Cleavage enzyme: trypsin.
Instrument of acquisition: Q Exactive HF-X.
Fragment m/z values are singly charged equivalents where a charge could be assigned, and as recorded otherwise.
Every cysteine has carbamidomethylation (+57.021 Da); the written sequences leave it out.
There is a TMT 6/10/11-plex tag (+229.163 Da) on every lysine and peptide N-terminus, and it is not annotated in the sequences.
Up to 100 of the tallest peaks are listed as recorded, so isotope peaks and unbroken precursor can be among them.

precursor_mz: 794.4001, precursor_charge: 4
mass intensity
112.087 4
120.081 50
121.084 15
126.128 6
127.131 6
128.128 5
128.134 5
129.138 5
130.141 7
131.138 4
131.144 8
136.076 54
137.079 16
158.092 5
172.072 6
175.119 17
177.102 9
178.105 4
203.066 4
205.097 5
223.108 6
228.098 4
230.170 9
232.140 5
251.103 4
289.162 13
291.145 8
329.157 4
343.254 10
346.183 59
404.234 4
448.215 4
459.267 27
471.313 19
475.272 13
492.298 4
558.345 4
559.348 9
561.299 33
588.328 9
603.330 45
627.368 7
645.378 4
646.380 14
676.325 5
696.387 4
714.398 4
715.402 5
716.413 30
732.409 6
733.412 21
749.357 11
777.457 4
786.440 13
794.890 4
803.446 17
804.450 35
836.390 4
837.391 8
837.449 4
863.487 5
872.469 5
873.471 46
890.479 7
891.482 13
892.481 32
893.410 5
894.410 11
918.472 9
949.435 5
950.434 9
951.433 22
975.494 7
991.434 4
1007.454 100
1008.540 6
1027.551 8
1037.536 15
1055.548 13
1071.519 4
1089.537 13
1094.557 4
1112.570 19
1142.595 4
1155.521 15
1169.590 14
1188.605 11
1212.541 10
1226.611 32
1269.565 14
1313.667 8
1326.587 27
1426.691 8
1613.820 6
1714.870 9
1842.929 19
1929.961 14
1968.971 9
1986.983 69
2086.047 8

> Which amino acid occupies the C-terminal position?
Arginine, symbol R.

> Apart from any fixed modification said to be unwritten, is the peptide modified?
No modification to report.

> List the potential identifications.
SSAQLSDGNVGSGATGSRPEGLAAVDIGSER - 99%

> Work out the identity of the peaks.
175.119 y1
448.215 y4
561.299 y5
676.325 y6
1313.667 y13
1613.820 y16
1714.870 y17
1842.929 y19
1929.961 y20
1986.983 y21
2086.047 y22
404.234 b2
475.272 b3
603.330 b4
716.413 b5
803.446 b6
918.472 b7
975.494 b8
1089.537 b9
1188.605 b10
158.092 y1-NH3
1968.971 y21-H2O
1071.519 b9-H2O
890.479 a7
112.087 R-NH3 immonium
230.170 intact tag
126.128 reporter ion
127.131 reporter ion
128.128 reporter ion
128.134 reporter ion
129.138 reporter ion
130.141 reporter ion
131.138 reporter ion
131.144 reporter ion

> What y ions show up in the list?
y1, y4, y5, y6, y13, y16, y17, y19, y20, y21 and y22.

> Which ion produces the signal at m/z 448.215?
That peak, m/z 448.215, is y4: the last 4 residues (GSER), charge 1+.

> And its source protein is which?
Zinc finger protein 185 (ZNF185, O15231), residues 341 to 371.

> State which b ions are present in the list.
b2, b3, b4, b5, b6, b7, b8, b9 and b10.